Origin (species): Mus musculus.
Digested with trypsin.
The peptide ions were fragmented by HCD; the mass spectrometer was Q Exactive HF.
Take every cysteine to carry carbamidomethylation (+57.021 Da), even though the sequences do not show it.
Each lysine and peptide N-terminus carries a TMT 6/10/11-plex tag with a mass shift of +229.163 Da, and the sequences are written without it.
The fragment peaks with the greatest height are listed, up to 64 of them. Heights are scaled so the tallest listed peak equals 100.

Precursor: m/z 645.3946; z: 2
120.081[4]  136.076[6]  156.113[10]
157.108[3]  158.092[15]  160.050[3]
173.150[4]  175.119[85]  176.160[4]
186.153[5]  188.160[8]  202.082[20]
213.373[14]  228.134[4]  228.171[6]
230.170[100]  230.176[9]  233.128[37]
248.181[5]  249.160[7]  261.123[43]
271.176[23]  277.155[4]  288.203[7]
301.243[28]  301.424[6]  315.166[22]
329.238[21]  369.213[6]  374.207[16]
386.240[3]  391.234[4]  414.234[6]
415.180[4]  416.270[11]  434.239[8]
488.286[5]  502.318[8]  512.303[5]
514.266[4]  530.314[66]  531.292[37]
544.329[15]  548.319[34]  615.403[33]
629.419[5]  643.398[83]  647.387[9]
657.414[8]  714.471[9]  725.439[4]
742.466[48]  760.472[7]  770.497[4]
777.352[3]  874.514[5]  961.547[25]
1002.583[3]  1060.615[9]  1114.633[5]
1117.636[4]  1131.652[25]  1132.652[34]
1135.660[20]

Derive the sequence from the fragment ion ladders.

The precursor ion at m/z 645.3946 carries charge 2+, so its neutral mass is 1288.775 Da.

Reading the y ions from the C-terminus, with water plus a proton (19.018) as the start:
y1 175.119: +156.101 = R
y2 288.203: +113.084 = L/I
y4 548.319: +260.116 = a gap that may be L/I + M(+15.99), or P + Y (this step gives no order)
y5 647.387: +99.068 = V
y6 760.472: +113.085 = L/I
y7 874.514: +114.042 = N
y8 961.547: +87.033 = S
Difference between MH+ and the last y ion: 328.23 = V with the terminal +229.16

b fragments, read from the N-terminus, starting with one proton (1.007):
b1 329.238: +328.231 = V with the terminal +229.16
b2 416.270: +87.032 = S
b3 530.314: +114.044 = N
b4 643.398: +113.084 = L/I
b5 742.466: +99.068 = V
b7 1002.583: +260.117 = a gap that may be L/I + M(+15.99), or P + Y (this step gives no order)
MH+ - H2O - last b ion: 269.19 = a gap that may be L/I + R (this step gives no order)

Partial sequence: VSNLV[gap 260.117]LR. L stands for leucine or isoleucine, which have the same mass.

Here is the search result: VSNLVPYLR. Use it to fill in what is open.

The gap of 260.117 is PY, calculated 260.116.
Its calculated mass is 1288.771 Da, and the precursor gives 1288.775.

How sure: 0.99
Peak annotations:
136.076: Y immonium
157.108: y1-H2O
158.092: y1-NH3
175.119: y1
202.082: int. SN
228.134: int. NL
230.170: cleaved tag
233.128: int. PY-CO
249.160: int. YL-CO
261.123: int. PY
271.176: y2-NH3
277.155: int. YL
288.203: y2
301.243: a1
315.166: int. SNL
329.238: b1
374.207: int. PYL
414.234: int. SNLV
416.270: b2
434.239: y3-NH3
502.318: a3
512.303: b3-H2O
530.314: b3
531.292: y4-NH3
548.319: y4
615.403: a4
643.398: b4
647.387: y5
714.471: a5
725.439: b5-NH3
742.466: b5
760.472: y6
874.514: y7
961.547: y8
1002.583: b7